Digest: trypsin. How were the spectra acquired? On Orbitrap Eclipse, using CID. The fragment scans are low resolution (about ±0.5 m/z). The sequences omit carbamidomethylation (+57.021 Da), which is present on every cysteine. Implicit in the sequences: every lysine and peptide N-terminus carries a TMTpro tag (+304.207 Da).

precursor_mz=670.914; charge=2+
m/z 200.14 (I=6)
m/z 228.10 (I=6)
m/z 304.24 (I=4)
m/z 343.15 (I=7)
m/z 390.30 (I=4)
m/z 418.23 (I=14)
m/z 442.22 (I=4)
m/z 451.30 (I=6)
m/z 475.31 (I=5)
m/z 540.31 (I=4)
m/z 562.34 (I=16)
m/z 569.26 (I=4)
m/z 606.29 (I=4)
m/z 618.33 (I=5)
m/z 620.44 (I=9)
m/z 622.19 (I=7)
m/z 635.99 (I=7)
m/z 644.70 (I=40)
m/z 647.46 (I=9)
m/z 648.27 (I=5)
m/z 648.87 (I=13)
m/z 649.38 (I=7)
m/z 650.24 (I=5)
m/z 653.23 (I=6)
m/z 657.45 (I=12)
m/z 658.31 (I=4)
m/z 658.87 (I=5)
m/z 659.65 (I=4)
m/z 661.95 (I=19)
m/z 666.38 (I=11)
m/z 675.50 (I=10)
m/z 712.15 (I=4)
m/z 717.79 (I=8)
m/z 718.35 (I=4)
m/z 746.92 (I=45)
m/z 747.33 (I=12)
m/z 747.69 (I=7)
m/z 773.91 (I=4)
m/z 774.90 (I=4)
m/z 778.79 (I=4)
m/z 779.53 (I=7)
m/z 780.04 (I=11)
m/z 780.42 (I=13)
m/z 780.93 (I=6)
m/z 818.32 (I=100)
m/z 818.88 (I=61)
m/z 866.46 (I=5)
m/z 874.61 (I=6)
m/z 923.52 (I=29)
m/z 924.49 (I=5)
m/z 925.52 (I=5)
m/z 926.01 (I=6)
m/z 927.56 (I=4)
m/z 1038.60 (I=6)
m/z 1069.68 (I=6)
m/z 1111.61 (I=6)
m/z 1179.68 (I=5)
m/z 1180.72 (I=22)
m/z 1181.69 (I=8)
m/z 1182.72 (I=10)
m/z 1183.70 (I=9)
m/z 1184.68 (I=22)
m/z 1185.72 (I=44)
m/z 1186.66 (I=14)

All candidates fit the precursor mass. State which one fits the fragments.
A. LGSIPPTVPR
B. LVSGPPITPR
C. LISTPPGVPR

Choose A, LGSIPPTVPR. The b and y ion matches total 11 for A, 3 for B and 5 for C.

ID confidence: confident, 99%
What each peak is:
y5 569.26
y6 +P 666.38
y7 +I 779.53
y8 +S 866.46
y9 +G 923.52
b1 +L 418.23
b2 +G 475.31
b3 +S 562.34
b4 +I 675.50
b8 1069.68
y6-NH3 649.38
b4-H2O 657.45
a4 647.46
parent-H2O²⁺ 661.95
b4-H2O+i 658.31
y9+i 924.49